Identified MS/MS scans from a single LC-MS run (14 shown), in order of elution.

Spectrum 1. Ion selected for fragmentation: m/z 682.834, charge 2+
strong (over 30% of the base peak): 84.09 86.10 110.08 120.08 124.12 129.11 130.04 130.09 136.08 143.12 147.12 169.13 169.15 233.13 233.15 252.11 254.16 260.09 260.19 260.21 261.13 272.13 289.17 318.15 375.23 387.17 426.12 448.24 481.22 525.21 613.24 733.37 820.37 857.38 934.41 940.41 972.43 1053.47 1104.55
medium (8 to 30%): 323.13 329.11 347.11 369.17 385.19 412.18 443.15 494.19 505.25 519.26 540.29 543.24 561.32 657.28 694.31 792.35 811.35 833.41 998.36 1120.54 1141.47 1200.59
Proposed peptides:
  M(ox)IGLNSGDSVDLK [high]
Monoisotopic mass: 1363.6653 Da
Measured neutral mass: 1363.653 Da
Order not shown by the fragments: M1-I2, N5-S6, G7-D8, S9-V10, L12-K13
Annotated peaks: 233.13 -> a2+, 260.09 -> internal SGD, 260.19 -> y2+, 261.13 -> b2+, 318.15 -> b3+, 375.23 -> y3+, 561.32 -> y5+, 733.37 -> y7+, 934.41 -> y9+, 972.43 -> b10-H2O+, 1104.55 -> y11+, 1200.59 -> b12-H2O+

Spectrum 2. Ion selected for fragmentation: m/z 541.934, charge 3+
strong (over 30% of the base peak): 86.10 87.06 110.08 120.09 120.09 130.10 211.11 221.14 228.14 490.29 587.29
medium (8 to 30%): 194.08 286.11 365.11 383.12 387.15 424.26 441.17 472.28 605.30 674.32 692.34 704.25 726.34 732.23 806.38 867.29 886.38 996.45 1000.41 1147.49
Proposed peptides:
  VQITFDNNSDTEIK [fairly high]
Monoisotopic mass: 1622.7788 Da
Measured neutral mass: 1622.780 Da
Order not shown by the fragments: V1-Q2, I3-N7, T11-K14
Annotated peaks: 211.11 -> b2-NH3+, 228.14 -> b2+, 424.26 -> b4-H2O+, 472.28 -> y4-H2O+, 490.29 -> y4+, 587.29 -> y5-H2O+, 605.30 -> y5+, 674.32 -> y6-H2O+, 692.34 -> y6+, 806.38 -> y7+

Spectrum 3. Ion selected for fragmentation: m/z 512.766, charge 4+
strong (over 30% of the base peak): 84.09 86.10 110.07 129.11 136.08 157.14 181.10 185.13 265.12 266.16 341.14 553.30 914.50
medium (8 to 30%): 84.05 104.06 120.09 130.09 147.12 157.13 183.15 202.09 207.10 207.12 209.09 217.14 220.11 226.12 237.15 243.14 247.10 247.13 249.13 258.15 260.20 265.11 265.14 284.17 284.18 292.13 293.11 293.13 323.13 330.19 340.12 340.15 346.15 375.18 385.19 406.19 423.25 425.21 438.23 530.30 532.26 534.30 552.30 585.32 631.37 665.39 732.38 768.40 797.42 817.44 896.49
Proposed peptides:
  AIEYAIDNDKPSVTFVHK as its M+1 isotope [fairly high]
Monoisotopic mass: 2046.0422 Da
Measured neutral mass: 2047.035 Da (M+1 peak)
Order not shown by the fragments: A1-I2, E3-K10, S12-V13, F15-V16, H17-K18
Annotated peaks: 130.09 -> y1-NH3+, 157.13 -> a2+, 185.13 -> b2+, 266.16 -> y2-H2O+, 284.18 -> y2+, 530.30 -> y4+, 631.37 -> y5+, 817.44 -> y7+, 896.49 -> y8-H2O+, 914.50 -> y8+

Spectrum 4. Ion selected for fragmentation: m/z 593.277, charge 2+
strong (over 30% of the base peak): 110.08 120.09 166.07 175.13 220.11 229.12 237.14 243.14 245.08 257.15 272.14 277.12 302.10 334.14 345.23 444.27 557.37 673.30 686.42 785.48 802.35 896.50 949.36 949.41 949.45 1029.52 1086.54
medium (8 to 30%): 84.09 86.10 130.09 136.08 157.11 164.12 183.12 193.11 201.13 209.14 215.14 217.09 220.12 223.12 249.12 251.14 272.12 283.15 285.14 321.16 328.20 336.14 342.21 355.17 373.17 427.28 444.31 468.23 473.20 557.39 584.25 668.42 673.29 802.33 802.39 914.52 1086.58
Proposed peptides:
  VHFEGMFYR [fairly high]
Monoisotopic mass: 1184.5437 Da
Taxon: Helicobacter pylori
Measured neutral mass: 1184.539 Da
Order not shown by the fragments: V1-H2, G5-R9
Annotated peaks: 157.11 -> y1-H2O+, 209.14 -> a2+, 237.14 -> b2+, 321.16 -> y2-NH3+, 468.23 -> y3-NH3+, 584.25 -> p-H2O++, 673.30 -> y5+, 802.35 -> y6+, 949.41 -> y7+

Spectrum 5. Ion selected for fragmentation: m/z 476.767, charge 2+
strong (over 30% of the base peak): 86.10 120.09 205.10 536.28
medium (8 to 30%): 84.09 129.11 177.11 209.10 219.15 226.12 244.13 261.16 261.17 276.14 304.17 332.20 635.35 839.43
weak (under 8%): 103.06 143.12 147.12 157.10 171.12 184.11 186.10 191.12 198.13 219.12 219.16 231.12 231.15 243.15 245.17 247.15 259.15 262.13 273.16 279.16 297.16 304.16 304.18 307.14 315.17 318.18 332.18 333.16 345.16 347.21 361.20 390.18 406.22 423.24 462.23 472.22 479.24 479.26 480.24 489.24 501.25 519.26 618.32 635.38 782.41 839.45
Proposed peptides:
  LGFVGFANK [high]
Monoisotopic mass: 951.5178 Da
Measured neutral mass: 951.519 Da
Order not shown by the fragments: none
Annotated peaks: 143.12 -> a2+, 147.12 -> y1+, 171.12 -> b2+, 244.13 -> y2-NH3+, 261.16 -> y2+, 276.14 -> internal GFA, 304.17 -> internal GFV, 315.17 -> y3-NH3+, 318.18 -> b3+, 332.20 -> y3+, 333.16 -> internal FAN, 390.18 -> internal GFAN, 462.23 -> y4-NH3+, 479.26 -> y4+, 519.26 -> y5-NH3+, 536.28 -> y5+, 618.32 -> y6-NH3+, 635.35 -> y6+, 782.41 -> y7+, 839.45 -> y8+

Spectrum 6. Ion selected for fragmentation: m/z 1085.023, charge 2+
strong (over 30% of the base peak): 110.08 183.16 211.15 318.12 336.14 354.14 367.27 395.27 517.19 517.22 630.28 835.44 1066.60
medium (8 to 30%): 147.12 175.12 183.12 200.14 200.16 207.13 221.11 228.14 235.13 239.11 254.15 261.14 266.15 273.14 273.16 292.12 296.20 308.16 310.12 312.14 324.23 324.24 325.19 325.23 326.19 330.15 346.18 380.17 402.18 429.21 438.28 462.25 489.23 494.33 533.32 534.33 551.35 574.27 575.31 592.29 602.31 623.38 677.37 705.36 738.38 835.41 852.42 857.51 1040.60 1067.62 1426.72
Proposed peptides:
  DTHYLLGTAAGPHPYPTMVK [fairly high]
Monoisotopic mass: 2168.0725 Da
Taxon: Helicobacter pylori
Measured neutral mass: 2168.031 Da
Order not shown by the fragments: D1-H3, G7-H13, P16-V19
Annotated peaks: 147.12 -> y1+, 312.14 -> internal PTM-H2O, 330.15 -> internal PTM, 336.14 -> b3-H2O+, 354.14 -> b3+, 402.18 -> internal THY, 517.22 -> b4+, 575.31 -> y5+, 592.29 -> internal PHPYP, 630.28 -> b5+, 705.36 -> y14-NH3++, 738.38 -> y6+, 835.44 -> y7+, 1426.72 -> y14+

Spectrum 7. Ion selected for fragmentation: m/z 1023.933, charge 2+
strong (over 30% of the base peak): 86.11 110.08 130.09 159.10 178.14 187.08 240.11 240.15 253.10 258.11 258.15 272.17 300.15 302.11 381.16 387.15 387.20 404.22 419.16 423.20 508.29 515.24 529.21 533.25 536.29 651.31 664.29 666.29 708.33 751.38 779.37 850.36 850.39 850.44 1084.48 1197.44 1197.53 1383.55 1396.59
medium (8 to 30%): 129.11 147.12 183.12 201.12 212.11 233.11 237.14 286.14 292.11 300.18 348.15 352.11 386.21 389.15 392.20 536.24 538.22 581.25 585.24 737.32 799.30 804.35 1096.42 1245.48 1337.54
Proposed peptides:
  IGEVHDGAATMDWMEQEK [high]
Monoisotopic mass: 2045.8823 Da
Taxon: Helicobacter pylori
Measured neutral mass: 2045.851 Da
Order not shown by the fragments: I1-E3, V4-H5, M11-D12, Q16-K18
Annotated peaks: 130.09 -> y1-NH3+, 258.15 -> y2-H2O+, 272.17 -> a3+, 286.14 -> internal GEV, 300.15 -> b3+, 386.21 -> y3-H2O+, 387.15 -> internal EQE, 387.20 -> y3-NH3+, 389.15 -> internal MEQ, 404.22 -> y3+, 419.16 -> internal ATMD, 423.20 -> internal GEVH, 508.29 -> a5+, 515.24 -> y4-H2O+, 533.25 -> y4+, 536.29 -> b5+, 651.31 -> b6+, 664.29 -> y5+, 708.33 -> b7+, 751.38 -> a8+, 779.37 -> b8+, 850.39 -> b9+, 1096.42 -> y8+, 1197.53 -> b12+, 1383.55 -> b13+, 1396.59 -> y12+

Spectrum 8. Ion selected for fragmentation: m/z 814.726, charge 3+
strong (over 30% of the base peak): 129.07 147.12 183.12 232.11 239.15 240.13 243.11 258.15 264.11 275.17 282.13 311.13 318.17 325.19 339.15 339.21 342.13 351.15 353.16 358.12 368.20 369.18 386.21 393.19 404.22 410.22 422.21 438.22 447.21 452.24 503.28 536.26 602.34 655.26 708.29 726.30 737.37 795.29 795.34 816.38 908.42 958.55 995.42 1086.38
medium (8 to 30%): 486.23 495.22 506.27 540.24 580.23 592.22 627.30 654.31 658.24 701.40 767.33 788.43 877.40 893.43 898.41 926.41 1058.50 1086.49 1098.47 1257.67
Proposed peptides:
  SGHGVGC(cam)ASLC(cam)VGGGQGLSVVVEQK [high]
Monoisotopic mass: 2441.1791 Da
Measured neutral mass: 2441.156 Da
Order not shown by the fragments: S1-H3, S9-L10, C11-V12, G13-Q16, G17-L18
Annotated peaks: 147.12 -> y1+, 258.15 -> y2-NH3+, 264.11 -> b3-H2O+, 275.17 -> y2+, 282.13 -> b3+, 339.15 -> b4+, 386.21 -> y3-H2O+, 404.22 -> y3+, 410.22 -> a5+, 438.22 -> b5+, 495.22 -> b6+, 503.28 -> y4+, 602.34 -> y5+, 655.26 -> b7+, 701.40 -> y6+, 708.29 -> b8-H2O+, 726.30 -> b8+, 788.43 -> y7+, 795.34 -> b9-H2O+, 898.41 -> a10+, 908.42 -> b10-H2O+, 926.41 -> b10+, 958.55 -> y9+, 1257.67 -> y13+

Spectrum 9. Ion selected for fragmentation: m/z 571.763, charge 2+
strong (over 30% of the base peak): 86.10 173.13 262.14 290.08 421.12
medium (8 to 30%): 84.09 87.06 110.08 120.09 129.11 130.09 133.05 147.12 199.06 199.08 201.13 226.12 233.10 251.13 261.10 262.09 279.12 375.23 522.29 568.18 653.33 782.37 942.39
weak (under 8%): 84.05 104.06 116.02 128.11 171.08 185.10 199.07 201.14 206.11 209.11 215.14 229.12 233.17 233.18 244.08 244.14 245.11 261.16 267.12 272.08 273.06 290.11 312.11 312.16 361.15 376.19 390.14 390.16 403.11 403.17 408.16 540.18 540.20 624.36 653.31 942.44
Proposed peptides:
  SLC(cam)EMFIDK [high]
Monoisotopic mass: 1141.5148 Da
Measured neutral mass: 1141.511 Da
Order not shown by the fragments: S1-L2
Annotated peaks: 147.12 -> y1+, 173.13 -> a2+, 201.13 -> b2+, 244.14 -> y2-H2O+, 245.11 -> y2-NH3+, 262.14 -> y2+, 361.15 -> b3+, 375.23 -> y3+, 376.19 -> internal FID, 390.14 -> internal EMF-H2O, 403.11 -> internal C(cam)EM-H2O, 403.17 -> internal LC(cam)E, 408.16 -> internal EMF, 421.12 -> internal C(cam)EM, 522.29 -> y4+, 568.18 -> internal C(cam)EMF, 653.33 -> y5+, 782.37 -> y6+, 942.39 -> y7+

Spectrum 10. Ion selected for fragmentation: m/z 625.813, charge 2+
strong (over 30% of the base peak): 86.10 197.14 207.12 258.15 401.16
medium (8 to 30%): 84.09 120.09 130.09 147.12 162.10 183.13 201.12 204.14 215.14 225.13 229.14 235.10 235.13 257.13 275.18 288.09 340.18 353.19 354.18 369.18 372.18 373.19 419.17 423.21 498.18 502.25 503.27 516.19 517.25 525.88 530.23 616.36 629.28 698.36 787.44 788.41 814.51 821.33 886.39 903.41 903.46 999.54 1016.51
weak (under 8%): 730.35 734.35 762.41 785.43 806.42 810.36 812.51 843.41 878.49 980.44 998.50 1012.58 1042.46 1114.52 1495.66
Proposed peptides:
  SFIDGDLDIQK [high]
Monoisotopic mass: 1249.6190 Da
Measured neutral mass: 1249.611 Da
Order not shown by the fragments: S1-F2, G5-D6, D8-I9, Q10-K11
Annotated peaks: 207.12 -> a2+, 235.10 -> b2+, 258.15 -> y2-NH3+, 275.18 -> y2+, 401.16 -> internal IDGD, 502.25 -> b5-H2O+, 503.27 -> y4+, 616.36 -> y5+, 730.35 -> b7-H2O+, 788.41 -> y7+, 886.39 -> y8-NH3+, 903.46 -> y8+, 998.50 -> y9-H2O+, 1016.51 -> y9+

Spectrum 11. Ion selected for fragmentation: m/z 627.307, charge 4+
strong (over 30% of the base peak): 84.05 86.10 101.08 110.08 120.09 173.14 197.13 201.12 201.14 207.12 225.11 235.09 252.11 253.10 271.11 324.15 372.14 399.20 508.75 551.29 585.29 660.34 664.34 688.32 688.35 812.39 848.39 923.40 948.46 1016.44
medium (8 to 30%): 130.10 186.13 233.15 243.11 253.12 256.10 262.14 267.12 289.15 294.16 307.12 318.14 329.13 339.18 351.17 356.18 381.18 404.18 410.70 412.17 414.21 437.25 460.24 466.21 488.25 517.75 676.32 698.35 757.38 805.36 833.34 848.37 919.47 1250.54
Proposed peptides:
  SLVHNHC(cam)VSFSQGIQNLWHDK [high]
Monoisotopic mass: 2505.1972 Da
Measured neutral mass: 2505.199 Da
Order not shown by the fragments: S1-L2, V3-H4, V8-S9, F10-Q12, G13-Q15, D20-K21
Annotated peaks: 201.12 -> b2+, 262.14 -> y2+, 351.17 -> internal VHN, 381.18 -> y3-H2O+, 399.20 -> y3+, 414.21 -> internal NLW, 437.25 -> b4+, 466.21 -> b12+++, 508.75 -> b9-H2O++, 517.75 -> b9++, 551.29 -> b5+, 585.29 -> y4+, 688.35 -> b6+, 698.35 -> y5+, 812.39 -> y6+, 848.39 -> b7+, 1016.44 -> b9-H2O+, 1250.54 -> b11-H2O+

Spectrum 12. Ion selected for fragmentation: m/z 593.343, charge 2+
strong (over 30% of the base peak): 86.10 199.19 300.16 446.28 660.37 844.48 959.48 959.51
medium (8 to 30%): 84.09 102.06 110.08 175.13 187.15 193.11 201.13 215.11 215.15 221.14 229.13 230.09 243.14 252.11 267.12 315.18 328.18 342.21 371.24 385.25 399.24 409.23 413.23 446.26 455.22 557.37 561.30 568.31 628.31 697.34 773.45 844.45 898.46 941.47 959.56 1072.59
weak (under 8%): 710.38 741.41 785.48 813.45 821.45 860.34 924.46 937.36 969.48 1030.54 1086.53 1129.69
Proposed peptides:
  IIDAIVDTIGR [high]
Monoisotopic mass: 1184.6765 Da
Measured neutral mass: 1184.671 Da
Order not shown by the fragments: T8-R11
Annotated peaks: 199.19 -> a2+, 215.11 -> y2-NH3+, 300.16 -> internal IDA, 328.18 -> internal IVD, 342.21 -> b3+, 385.25 -> a4+, 413.23 -> b4+, 446.28 -> y4+, 561.30 -> y5+, 660.37 -> y6+, 773.45 -> y7+, 844.48 -> y8+, 941.47 -> y9-H2O+, 959.51 -> y9+, 1072.59 -> y10+

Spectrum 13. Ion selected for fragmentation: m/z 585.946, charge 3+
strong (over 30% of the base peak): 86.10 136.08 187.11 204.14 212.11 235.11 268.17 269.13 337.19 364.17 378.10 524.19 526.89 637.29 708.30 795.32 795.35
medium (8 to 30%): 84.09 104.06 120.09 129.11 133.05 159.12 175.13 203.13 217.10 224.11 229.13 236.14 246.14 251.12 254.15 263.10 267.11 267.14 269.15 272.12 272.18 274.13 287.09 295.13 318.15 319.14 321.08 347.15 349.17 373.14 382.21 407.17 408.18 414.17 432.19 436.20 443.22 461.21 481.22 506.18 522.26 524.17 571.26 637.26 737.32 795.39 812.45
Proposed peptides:
  VSVMYPNGLSALC(cam)C(cam)GK [fairly high]
Monoisotopic mass: 1754.8154 Da
Taxon: Helicobacter pylori
Measured neutral mass: 1754.816 Da
Order not shown by the fragments: V1-S2, V3-L9, G15-K16
Annotated peaks: 187.11 -> b2+, 204.14 -> y2+, 268.17 -> b3-H2O+, 269.13 -> internal PNG, 318.15 -> internal SVM, 319.14 -> y5++, 347.15 -> y3-NH3+, 364.17 -> y3+, 382.21 -> internal PNGL, 432.19 -> internal YPNG, 481.22 -> internal SVMY, 506.18 -> y4-H2O+, 524.19 -> y4+, 637.29 -> y5+, 708.30 -> y6+, 795.35 -> y7+

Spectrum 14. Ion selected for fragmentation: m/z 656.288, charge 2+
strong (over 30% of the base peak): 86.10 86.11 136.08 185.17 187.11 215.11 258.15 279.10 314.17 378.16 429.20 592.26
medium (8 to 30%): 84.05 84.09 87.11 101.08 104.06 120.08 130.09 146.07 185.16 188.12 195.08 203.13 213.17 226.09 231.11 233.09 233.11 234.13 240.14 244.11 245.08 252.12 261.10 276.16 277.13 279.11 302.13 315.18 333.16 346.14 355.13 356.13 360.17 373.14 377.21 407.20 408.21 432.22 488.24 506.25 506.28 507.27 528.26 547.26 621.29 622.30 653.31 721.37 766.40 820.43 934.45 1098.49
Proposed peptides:
  (ac)-MQDELFETEK [fairly high]
Monoisotopic mass: 1310.5700 Da
Taxon: Helicobacter pylori
Measured neutral mass: 1310.561 Da
Order not shown by the fragments: M1-Q2, D3-E4, E9-K10
Annotated peaks: 130.09 -> y1-NH3+, 146.07 -> a1+, 258.15 -> y2-H2O+, 276.16 -> y2+, 302.13 -> b2+, 360.17 -> y3-NH3+, 377.21 -> y3+, 488.24 -> y4-H2O+, 506.25 -> y4+, 653.31 -> y5+, 766.40 -> y6+

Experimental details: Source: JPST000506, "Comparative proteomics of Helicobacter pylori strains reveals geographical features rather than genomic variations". Recorded for this sample: organism: Helicobacter pylori. Peptides were generated by digestion with trypsin.